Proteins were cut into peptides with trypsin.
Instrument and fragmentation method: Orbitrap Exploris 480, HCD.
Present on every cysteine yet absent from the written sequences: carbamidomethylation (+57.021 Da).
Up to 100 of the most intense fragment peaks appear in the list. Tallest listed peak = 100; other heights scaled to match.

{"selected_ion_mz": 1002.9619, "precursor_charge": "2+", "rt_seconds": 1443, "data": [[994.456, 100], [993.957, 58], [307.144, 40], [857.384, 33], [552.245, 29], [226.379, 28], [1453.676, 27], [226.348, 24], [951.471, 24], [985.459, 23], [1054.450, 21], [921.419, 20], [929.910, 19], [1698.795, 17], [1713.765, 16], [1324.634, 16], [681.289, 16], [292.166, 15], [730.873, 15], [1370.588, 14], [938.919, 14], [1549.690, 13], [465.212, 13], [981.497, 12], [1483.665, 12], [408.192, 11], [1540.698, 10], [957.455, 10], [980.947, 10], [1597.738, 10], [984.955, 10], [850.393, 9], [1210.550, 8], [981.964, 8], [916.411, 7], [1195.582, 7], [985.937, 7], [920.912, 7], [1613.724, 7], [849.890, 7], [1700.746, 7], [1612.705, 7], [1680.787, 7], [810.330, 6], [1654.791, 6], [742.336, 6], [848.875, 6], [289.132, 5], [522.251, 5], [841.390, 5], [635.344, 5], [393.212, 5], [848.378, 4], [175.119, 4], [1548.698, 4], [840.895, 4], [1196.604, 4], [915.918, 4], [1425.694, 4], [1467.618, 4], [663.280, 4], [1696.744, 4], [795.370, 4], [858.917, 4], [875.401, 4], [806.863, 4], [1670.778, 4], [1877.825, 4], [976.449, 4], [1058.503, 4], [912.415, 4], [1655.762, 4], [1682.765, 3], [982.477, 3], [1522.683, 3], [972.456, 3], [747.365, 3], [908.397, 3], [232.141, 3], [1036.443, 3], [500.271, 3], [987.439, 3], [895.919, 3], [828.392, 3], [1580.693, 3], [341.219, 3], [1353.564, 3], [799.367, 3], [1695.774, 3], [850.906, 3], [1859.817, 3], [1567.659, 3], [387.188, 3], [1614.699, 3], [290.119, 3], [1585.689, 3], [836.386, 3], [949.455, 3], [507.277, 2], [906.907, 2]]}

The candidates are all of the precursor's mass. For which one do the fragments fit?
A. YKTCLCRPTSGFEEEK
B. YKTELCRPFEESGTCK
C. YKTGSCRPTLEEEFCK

Answer: B
Compare the matched b and y ions: 10 for A, 31 for B and 11 for C.

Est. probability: 0.99
Peak identities: {"y2-H2O": 289.132, "y2-NH3": 290.119, "b2": 292.166, "y2": 307.144, "b3": 393.212, "y3": 408.192, "y4": 465.212, "b4": 522.251, "y5": 552.245, "b5": 635.344, "y6-H2O": 663.280, "y6": 681.289, "y12^2+": 742.336, "b6": 795.370, "b13^2+": 799.367, "y13^2+": 806.863, "y7": 810.330, "b14-H2O^2+": 840.895, "b14-NH3^2+": 841.390, "y14-H2O^2+": 848.378, "y14-NH3^2+": 848.875, "b14^2+": 849.890, "b14^2+ isotope": 850.393, "y14^2+": 857.384, "y15-H2O^2+": 912.415, "b15-H2O^2+": 920.912, "y15^2+": 921.419, "b15^2+": 929.910, "b7": 951.471, "parent-H2O^2+": 993.957, "parent-NH3^2+": 994.456, "y9-H2O": 1036.443, "y9": 1054.450, "b9": 1195.582, "y10": 1210.550, "b10": 1324.634, "y11-NH3": 1353.564, "y11": 1370.588, "b11": 1453.676, "y12": 1483.665, "b12-H2O": 1522.683, "b12": 1540.698, "b13-NH3": 1580.693, "b13": 1597.738, "y13": 1612.705, "a14": 1670.778, "b14-H2O": 1680.787, "y14-NH3": 1696.744, "b14": 1698.795, "y14": 1713.765}